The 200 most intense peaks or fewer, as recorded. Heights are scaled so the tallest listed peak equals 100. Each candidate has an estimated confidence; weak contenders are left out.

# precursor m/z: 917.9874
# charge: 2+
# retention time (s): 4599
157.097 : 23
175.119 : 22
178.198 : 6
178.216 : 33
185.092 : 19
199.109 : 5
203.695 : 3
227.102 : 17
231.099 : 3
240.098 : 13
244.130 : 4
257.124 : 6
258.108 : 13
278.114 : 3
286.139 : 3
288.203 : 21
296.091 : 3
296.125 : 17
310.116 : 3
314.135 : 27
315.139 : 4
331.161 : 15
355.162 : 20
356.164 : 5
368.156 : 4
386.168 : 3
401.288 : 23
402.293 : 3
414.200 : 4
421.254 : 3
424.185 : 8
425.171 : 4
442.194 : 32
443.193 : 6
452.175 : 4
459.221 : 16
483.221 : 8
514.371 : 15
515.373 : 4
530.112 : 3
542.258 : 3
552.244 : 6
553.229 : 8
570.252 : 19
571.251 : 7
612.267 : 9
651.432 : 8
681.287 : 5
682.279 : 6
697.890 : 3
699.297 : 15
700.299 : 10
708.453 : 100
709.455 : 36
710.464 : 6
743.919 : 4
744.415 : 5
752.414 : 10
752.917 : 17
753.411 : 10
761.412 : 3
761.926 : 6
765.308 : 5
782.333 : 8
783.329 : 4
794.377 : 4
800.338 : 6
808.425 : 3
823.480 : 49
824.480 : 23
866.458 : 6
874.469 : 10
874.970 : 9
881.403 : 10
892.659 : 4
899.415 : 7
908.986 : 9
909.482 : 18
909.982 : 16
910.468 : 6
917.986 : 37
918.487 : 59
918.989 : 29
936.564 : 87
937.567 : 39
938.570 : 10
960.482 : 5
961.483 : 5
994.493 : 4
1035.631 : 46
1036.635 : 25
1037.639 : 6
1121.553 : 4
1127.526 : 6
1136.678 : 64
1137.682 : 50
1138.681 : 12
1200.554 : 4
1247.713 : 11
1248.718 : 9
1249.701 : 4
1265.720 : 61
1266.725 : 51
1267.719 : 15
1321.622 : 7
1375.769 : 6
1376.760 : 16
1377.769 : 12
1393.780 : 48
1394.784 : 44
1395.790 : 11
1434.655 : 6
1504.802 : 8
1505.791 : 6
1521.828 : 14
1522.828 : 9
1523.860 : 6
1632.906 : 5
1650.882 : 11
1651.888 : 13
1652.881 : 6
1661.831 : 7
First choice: SPEQQETVLDGHLIIR
Confidence: 0.99
Modifications: none
Theoretical neutral mass: 1833.9585 Da
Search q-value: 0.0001
Neutral mass: 1833.960 Da
Peak annotations: 175.119 is y1 +R, 288.203 is y2 +I, 401.288 is y3 +I, 514.371 is y4 +L, 651.432 is y5 +H, 708.453 is y6 +G, 823.480 is y7 +D, 936.564 is y8 +L, 1035.631 is y9 +V, 1136.678 is y10 +T, 1265.720 is y11 +E, 1393.780 is y12 +Q, 1521.828 is y13 +Q, 1650.882 is y14 +E, 874.469 is y15²⁺ +P, 185.092 is b2 +SP, 314.135 is b3 +E, 442.194 is b4 +Q, 570.252 is b5 +Q, 699.297 is b6 +E, 800.338 is b7 +T, 899.415 is b8 +V, 1127.526 is b10 +LD, 1247.713 is y11-H2O, 1375.769 is y12-H2O, 1376.760 is y12-NH3, 1504.802 is y13-NH3, 752.414 is y13-H2O²⁺, 752.917 is y13-NH3²⁺, 296.125 is b3-H2O, 424.185 is b4-H2O, 425.171 is b4-NH3, 552.244 is b5-H2O, 553.229 is b5-NH3, 681.287 is b6-H2O, 782.333 is b7-H2O, 881.403 is b8-H2O, 994.493 is b9-H2O, 157.097 is a2, 286.139 is a3, 414.200 is a4, 542.258 is a5, 908.986 is prec-H2O²⁺, 909.482 is prec-NH3²⁺, 917.986 is prec²⁺, 199.109 is internal PE-CO, 227.102 is internal PE, 231.099 is internal ET, 240.098 is internal EQ-H2O, 257.124 is internal QQ, 258.108 is internal EQ, 310.116 is internal DGH, 355.162 is internal PEQ, 368.156 is internal EQQ-H2O, 386.168 is internal EQQ, 421.254 is internal GHLI, 483.221 is internal PEQQ, 612.267 is internal PEQQE, 315.139 is b3 isotope, 356.164 is internal PEQ isotope, 402.293 is y3 isotope, 443.193 is b4 isotope, 515.373 is y4 isotope, 571.251 is b5 isotope, 700.299 is b6 isotope, 709.455 is y6 isotope, 710.464 is y6 2nd isotope, 783.329 is b7-H2O isotope, 824.480 is y7 isotope, 874.970 is y15²⁺ isotope, 909.982 is prec-NH3²⁺ isotope, 918.487 is prec²⁺ isotope, 918.989 is prec²⁺ 2nd isotope, 937.567 is y8 isotope, 938.570 is y8 2nd isotope, 1036.635 is y9 isotope, 1037.639 is y9 2nd isotope, 1137.682 is y10 isotope, 1138.681 is y10 2nd isotope, 1248.718 is y11-H2O isotope, 1266.725 is y11 isotope, 1267.719 is y11 2nd isotope, 1377.769 is y12-NH3 isotope, 1394.784 is y12 isotope, 1395.790 is y12 2nd isotope, 1522.828 is y13 isotope, 1651.888 is y14 isotope, 1652.881 is y14 2nd isotope

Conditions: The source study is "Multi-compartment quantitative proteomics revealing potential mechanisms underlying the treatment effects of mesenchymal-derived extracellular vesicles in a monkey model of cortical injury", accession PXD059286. The sample was sourced from Macaca mulatta. Recorded for this sample: material: depleted plasma; health: cortical injury of primary motor cortex; time: 14 days after injury (before second infusion). The proteins had been digested by trypsin. Spectra were acquired by HCD fragmentation; the instrument was Orbitrap Fusion Lumos.